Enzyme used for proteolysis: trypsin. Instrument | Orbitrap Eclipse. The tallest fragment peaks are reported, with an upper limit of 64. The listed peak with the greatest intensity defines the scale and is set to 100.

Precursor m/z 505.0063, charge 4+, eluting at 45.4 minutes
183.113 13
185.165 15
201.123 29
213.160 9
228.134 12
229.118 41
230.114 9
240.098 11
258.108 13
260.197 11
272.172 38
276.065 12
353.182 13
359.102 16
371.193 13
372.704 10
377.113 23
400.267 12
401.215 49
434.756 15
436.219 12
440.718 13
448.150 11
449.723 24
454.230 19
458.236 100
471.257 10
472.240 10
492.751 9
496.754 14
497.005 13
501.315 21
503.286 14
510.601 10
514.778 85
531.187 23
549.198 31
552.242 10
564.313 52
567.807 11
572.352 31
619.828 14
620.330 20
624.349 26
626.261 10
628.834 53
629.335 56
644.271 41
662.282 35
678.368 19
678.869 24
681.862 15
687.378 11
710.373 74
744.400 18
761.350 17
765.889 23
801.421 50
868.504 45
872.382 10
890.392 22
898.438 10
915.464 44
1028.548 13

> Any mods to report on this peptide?
Yes, report carbamidomethylation on C3.

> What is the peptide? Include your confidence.
ATC[Carbamidomethyl]DTIVEVLNGGDATKPR, secure

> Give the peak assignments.
ion	m/z
y9 2+	458.236
y10 2+	514.778
y12 2+ isotope	629.335
y12 2+	628.834
y11 2+	564.313
y8	801.421
y8 2+	401.215
y9	915.464
internal VE	229.118
b6-H2O	644.271
y2	272.172
b6	662.282
y5	572.352
b5	549.198
internal VE-CO	201.123
y13 2+ isotope	678.869
y9-NH3 2+	449.723
b5-H2O	531.187
internal TC[Carbamidomethyl]D	377.113
b8	890.392
y4	501.315
y12-H2O 2+ isotope	620.330
y13 2+	678.368
y7	744.400
b7	761.350
internal TC[Carbamidomethyl]D-H2O	359.102
internal IV-CO	185.165
y12-H2O 2+	619.828
y10	1028.548
internal LN	228.134
internal C[Carbamidomethyl]D	276.065
y3	400.267
y6	687.378
b4	448.150
y9-NH3	898.438
y7 2+	372.704
b8-H2O	872.382
internal IV	213.160

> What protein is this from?
Uncharacterized protein (CHLRE_09g392867v5, A0A2K3DCH9), residues 1395 to 1413 (not unique: other genes encoding it, 1).

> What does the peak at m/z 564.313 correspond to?
The peak at m/z 564.313 comes from y11 2+, that is, the last 11 residues (VLNGGDATKPR), charge 2+.

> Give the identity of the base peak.
It is y9 2+ at m/z 458.236: the last 9 residues (NGGDATKPR), charge 2+.

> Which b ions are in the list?
b4, b5, b6, b7 and b8.